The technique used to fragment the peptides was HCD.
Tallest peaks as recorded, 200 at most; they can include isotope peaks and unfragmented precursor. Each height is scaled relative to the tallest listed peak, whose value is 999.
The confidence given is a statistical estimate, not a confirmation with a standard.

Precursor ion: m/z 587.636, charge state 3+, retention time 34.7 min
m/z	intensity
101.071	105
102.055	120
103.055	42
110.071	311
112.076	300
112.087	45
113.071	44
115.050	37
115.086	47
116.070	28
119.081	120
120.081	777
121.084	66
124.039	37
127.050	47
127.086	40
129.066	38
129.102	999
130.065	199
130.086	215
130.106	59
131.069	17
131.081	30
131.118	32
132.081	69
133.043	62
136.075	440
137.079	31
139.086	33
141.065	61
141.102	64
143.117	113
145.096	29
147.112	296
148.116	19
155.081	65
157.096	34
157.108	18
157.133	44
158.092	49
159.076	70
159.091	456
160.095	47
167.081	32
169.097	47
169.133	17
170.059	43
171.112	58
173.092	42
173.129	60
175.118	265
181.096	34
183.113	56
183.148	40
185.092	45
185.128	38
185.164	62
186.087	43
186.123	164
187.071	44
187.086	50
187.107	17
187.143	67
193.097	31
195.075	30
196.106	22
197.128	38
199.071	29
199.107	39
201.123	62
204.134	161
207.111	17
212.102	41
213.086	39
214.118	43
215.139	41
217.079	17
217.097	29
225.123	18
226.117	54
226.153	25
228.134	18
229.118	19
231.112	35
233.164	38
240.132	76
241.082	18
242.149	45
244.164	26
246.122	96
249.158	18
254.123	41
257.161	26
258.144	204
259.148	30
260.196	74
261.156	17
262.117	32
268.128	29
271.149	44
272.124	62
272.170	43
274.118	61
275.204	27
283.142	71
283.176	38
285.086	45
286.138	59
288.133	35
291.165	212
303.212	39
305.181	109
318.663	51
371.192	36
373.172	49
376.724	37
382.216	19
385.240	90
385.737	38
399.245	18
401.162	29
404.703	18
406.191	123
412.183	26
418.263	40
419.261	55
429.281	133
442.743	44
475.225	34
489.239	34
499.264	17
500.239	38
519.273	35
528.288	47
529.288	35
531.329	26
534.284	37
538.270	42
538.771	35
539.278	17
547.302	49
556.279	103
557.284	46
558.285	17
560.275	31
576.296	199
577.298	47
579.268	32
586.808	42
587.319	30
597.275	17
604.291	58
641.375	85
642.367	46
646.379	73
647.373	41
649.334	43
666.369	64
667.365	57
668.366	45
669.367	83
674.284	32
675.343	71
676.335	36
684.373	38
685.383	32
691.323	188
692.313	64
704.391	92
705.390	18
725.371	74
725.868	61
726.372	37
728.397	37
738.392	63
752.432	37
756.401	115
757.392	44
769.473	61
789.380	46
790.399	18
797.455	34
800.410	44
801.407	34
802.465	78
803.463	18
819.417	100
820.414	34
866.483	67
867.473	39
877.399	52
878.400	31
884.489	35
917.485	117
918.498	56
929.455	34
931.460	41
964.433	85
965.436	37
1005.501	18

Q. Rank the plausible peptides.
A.
- KNRPTSISWDGLDSGK (confident, 99%)

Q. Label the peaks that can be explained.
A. 147.112 is y1, 204.134 is y2, 291.165 is y3, 406.191 is y4, 519.273 is y5, 576.296 is y6, 691.323 is y7, 877.399 is y8, 964.433 is y9, 399.245 is b3, 684.373 is b6, 797.455 is b7, 884.489 is b8, 129.102 is y1-H2O, 130.086 is y1-NH3, 186.123 is y2-H2O, 187.107 is y2-NH3, 226.117 is b2-NH3, 113.071 is b2-H2O(2+), 382.216 is b3-NH3, 666.369 is b6-H2O, 866.483 is b8-H2O, 268.128 is PTS-H2O internal, 286.138 is PTS internal, 373.172 is GLDS internal, 401.162 is DGLD internal, 112.087 is R-NH3 immonium, 159.091 is W immonium, 130.106 is y1-H2O M+1, 148.116 is y1 M+1, 160.095 is W immonium M+1, 577.298 is y6 M+1, 878.400 is y8 M+1, 965.436 is y9 M+1

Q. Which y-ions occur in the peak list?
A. y1, y2, y3, y4, y5, y6, y7, y8 and y9.

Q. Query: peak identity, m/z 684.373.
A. What appears at m/z 684.373 is b6, namely the first 6 residues (KNRPTS), charge 1+.

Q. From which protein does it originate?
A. Phosphatidylethanolamine-binding protein 1 (PEBP1, P30086), residues 47 to 62.

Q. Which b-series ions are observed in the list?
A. b3, b6, b7 and b8.